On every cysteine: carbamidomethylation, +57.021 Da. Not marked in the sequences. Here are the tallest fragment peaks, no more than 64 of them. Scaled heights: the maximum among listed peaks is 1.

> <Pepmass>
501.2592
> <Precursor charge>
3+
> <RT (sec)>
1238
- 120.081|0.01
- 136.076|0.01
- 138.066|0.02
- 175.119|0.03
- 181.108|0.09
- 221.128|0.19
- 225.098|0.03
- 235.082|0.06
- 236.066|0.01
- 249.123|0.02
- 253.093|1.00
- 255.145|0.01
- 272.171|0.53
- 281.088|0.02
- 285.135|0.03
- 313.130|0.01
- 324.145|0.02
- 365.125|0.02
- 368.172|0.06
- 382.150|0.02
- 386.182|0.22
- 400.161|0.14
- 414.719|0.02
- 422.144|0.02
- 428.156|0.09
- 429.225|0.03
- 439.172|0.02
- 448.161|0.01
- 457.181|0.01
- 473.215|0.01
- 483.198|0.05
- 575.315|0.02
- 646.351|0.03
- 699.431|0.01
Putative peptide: QAAAAGLCLAEIGEK (0.55) or RYSYERLDGSVR picked at isotope +1 (0.05)
More than one sequence is compatible with the scan.
Fragment matches for the first candidate: 575.315 [y5] | 646.351 [y6]

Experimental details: Protease: trypsin. Spectra from Q Exactive Plus, fragmentation method HCD.